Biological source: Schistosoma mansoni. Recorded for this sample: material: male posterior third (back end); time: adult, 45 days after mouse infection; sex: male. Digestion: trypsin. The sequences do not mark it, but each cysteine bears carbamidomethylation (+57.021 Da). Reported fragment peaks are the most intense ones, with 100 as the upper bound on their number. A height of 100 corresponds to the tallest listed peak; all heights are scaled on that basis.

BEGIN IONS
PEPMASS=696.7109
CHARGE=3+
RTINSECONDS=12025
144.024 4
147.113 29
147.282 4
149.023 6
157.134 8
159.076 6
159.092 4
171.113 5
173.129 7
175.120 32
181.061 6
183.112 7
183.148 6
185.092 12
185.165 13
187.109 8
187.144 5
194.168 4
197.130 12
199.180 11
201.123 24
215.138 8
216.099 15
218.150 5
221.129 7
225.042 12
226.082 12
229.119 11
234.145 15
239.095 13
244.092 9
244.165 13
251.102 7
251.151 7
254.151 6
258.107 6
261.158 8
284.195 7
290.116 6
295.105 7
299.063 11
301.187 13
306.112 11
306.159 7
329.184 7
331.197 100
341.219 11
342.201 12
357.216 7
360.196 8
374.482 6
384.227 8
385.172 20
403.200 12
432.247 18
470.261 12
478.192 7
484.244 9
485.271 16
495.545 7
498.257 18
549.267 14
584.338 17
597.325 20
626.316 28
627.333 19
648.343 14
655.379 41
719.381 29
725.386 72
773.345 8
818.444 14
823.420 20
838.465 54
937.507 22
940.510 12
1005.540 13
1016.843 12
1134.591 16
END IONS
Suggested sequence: VPSEAIQLVSQLLDYTPSK
ID confidence: 0.99
PTMs: none
Formula: C94H154N22O31
Theoretical neutral mass: 2087.1150 Da
Explained intensity: 42%
Order not shown by the fragments: V1-P2, S3-A5, V9-L12, L13-Y15
Identified fragments:
y3+	331.197
b7+	725.386
b8+	838.465
y1+	147.113
int. PSEAIQ	626.316
y17-H2O++	937.507
int. PSEA	385.172
y7+	823.420
b6+	597.325
y4+	432.247
int. PSEAI	498.257
y2+	234.145
b2+	197.130
int. LLD	342.201
int. QLLD	470.261
int. QLV	341.219
b5+	484.244
int. SQL	329.184